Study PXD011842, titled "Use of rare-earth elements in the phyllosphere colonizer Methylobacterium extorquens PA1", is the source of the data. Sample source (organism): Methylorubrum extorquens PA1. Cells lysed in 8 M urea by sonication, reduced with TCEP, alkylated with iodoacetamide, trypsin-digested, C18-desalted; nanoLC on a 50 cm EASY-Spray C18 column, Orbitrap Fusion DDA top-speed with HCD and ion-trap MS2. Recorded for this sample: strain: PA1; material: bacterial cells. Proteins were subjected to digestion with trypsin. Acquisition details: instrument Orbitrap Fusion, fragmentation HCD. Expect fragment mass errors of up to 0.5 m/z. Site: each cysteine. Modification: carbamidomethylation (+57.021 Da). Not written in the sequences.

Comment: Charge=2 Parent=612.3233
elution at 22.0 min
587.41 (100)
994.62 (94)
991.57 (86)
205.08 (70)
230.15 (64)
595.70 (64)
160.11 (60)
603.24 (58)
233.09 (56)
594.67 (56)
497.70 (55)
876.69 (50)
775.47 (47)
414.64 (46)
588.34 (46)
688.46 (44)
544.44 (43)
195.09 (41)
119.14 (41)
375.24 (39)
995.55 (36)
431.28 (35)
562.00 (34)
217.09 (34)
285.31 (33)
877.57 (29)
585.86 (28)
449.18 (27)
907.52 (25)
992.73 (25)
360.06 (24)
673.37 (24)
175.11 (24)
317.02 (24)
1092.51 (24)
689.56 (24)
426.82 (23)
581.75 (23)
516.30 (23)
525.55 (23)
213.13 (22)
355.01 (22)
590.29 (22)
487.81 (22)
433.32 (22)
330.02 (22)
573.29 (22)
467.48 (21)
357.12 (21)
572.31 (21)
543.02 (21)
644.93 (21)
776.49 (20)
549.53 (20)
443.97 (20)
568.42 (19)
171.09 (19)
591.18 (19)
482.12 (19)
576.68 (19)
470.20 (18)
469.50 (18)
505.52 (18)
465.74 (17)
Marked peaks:
m/z 175.11: y1 +R
m/z 360.06: y3 +GK
m/z 431.28: y4 +A
m/z 544.44: y5 +L
m/z 673.37: y6 +E
m/z 907.52: y8 +SF
m/z 994.62: y9 +S
m/z 497.70: y9^2+
m/z 562.00: y10^2+ +Q
m/z 230.15: b2 +TQ
m/z 317.02: b3 +S
m/z 525.55: b10^2+
m/z 285.31: y2-H2O
m/z 213.13: b2-NH3
m/z 603.24: p-H2O^2+
m/z 995.55: y9 M+1
First choice: TQSSFELAGKR - confident
Chemical formula: C52H86N16O18
Monoisotopic mass: 1222.6306 Da
Precursor error: +1.2 ppm
Explained intensity: 28%
Bonds covered: 8 of 10
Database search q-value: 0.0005
Protein: Aspartate carbamoyltransferase catalytic subunit (pyrB, A9W737)
Protein positions: 65-75
Taxon: Methylorubrum extorquens
Order taken from the database: S4-F5, G9-K10